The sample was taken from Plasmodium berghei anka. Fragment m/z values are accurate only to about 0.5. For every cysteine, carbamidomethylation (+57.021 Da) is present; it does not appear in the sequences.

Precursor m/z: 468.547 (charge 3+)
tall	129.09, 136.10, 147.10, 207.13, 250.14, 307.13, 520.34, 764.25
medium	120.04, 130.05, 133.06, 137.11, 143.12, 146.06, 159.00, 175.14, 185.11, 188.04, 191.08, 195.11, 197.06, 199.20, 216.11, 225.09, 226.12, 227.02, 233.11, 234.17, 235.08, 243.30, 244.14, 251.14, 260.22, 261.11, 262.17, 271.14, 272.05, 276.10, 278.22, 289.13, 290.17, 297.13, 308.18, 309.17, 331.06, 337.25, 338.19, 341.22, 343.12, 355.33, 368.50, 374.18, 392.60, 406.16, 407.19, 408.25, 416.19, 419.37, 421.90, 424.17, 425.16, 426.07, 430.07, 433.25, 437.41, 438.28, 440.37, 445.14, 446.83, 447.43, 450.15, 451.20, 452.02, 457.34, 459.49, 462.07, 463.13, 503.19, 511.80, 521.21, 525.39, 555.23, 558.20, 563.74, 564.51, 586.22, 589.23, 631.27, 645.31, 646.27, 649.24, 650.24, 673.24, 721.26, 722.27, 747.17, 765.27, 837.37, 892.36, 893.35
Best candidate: NYSFKDENVCK
Confidence in the match: 99%
Elemental formula: C60H90N16O21S
Theoretical neutral mass: 1402.6187 Da
Bond coverage: 8 of 10
Observed mass: 1402.619 Da
Explained peaks:
120.04	imm. F
129.09	y_1-H2O
136.10	imm. Y
147.10	y_1
250.14	a_2
289.13	y_2-H2O
307.13	y_2
406.16	y_3
446.83	y_7^2
503.19	y_4-NH3
520.34	y_8^2 or y_4
563.74	y_9^2
631.27	y_5-H2O
645.31	y_10^2
649.24	y_5
764.25	y_6
765.27	y_6 13C
892.36	y_7
893.35	y_7 13C